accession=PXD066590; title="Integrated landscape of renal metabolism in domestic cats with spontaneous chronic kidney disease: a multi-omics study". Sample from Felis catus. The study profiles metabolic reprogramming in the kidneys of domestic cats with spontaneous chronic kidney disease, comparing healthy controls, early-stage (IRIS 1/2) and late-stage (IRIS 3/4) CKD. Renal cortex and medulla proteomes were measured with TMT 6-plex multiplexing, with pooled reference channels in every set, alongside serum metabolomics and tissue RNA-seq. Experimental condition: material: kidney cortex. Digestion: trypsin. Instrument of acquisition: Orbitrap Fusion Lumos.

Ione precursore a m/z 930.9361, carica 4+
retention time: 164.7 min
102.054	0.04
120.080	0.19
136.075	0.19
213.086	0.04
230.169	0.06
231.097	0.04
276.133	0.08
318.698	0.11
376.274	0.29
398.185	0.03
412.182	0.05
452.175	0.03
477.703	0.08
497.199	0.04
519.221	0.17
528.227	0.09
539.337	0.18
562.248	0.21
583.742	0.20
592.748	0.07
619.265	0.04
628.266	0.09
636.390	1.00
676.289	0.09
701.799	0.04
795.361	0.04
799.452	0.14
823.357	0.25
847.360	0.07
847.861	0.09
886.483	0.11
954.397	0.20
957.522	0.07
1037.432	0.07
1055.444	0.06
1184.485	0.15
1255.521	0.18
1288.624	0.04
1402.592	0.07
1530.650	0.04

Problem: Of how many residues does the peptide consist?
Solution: Residue count: 29.

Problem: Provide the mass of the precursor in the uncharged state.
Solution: 3719.715 Da, the result of (m/z minus 1.00728) times 4.

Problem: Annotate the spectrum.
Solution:
- y3, 636.39
- y1, 376.27
- b6, 823.36
- b3, 562.25
- b7, 954.40
- imm Y, 136.08
- imm F, 120.08
- y2, 539.34
- b10, 1255.52
- b9, 1184.49
- y4, 799.45
- y5, 886.48
- y3++, 318.70
- b5, 676.29
- int. FQ, 276.13
- y6, 957.52
- b11, 1402.59
- b8-H2O, 1037.43
- cleaved tag, 230.17
- b8, 1055.44
- a6, 795.36
- imm E, 102.05
- y9, 1288.62
- int. TE, 231.10
- b12, 1530.65
- b4, 619.27
- int. TE-H2O, 213.09

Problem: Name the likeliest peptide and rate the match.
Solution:
* [TMT6plex]-GC[Carbamidomethyl]N[Deamidated]GGFMTEAFQYIIDNNGIDSEASYPYK[TMT6plex] (prob. 0.98)